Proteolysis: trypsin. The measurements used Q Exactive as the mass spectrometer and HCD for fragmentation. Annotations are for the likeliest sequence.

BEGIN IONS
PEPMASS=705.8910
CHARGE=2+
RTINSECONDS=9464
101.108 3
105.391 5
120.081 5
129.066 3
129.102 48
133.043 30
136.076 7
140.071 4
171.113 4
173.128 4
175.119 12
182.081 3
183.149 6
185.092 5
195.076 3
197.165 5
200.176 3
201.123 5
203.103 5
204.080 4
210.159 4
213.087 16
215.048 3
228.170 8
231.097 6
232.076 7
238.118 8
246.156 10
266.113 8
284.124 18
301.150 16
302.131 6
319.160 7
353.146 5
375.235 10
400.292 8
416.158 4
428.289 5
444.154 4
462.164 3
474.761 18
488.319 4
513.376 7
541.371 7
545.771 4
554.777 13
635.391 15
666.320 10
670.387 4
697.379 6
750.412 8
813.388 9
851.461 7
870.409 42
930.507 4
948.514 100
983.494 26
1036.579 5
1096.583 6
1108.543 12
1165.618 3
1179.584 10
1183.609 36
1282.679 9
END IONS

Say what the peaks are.
175.119 y1, 246.156 y2, 666.320 y6, 813.388 y7, 870.409 y8, 1183.609 y11, 1282.679 y12, 228.170 b2, 541.371 b5, 1036.579 b10, 1165.618 b11, 210.159 b2-H2O, 101.108 a1, 200.176 a2, 513.376 a5, 697.379 precursor-NH3^2, 120.081 immonium F

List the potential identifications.
KVTLVGFGSFEAR
Posterior probability: 85%
Other candidates: KVTVLGFGSFEAR 15%
Two adjacent residues could be the other way round.

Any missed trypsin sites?
The peptide has 1, after K1.

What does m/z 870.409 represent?
m/z 870.409 is y8: the last 8 residues (GFGSFEAR), charge 1+.

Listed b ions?
b2, b5, b10 and b11.